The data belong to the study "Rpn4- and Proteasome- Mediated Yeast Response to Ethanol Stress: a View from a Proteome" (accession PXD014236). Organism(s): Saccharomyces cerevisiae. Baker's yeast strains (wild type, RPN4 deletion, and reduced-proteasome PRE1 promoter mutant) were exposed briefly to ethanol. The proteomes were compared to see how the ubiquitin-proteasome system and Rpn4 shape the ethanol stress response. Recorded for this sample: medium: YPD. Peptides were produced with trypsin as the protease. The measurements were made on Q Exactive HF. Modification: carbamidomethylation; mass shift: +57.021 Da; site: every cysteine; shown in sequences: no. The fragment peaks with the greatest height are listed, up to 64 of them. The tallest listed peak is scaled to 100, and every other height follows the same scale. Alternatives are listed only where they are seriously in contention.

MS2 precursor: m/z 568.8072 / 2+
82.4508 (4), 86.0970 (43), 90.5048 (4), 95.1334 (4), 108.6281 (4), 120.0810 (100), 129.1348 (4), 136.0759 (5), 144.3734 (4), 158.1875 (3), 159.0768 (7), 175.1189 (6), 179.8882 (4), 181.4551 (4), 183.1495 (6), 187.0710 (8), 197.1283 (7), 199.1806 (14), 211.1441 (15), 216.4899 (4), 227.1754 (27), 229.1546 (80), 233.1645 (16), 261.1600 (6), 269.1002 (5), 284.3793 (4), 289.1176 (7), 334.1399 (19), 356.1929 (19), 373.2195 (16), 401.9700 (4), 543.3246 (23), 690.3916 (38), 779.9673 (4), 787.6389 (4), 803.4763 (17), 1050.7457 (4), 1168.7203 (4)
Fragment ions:
175.1189: y1
373.2195: y3
543.3246: y5
690.3916: y6
803.4763: y7
187.0710: b2
334.1399: b3
356.1929: y3-NH3
159.0768: a2
183.1495: internal-IP-CO
211.1441: internal-IP
233.1645: internal-FL-CO
261.1600: internal-FL
86.0970: imm. L/I
120.0810: imm. F
Call: DAFLFGIPTR
Match probability: 0.99
Theoretical neutral mass: 1135.6026 Da | Mass error: -2.4 ppm | Cleavages seen: 6 of 9 | Specificity: one end was not made by the enzyme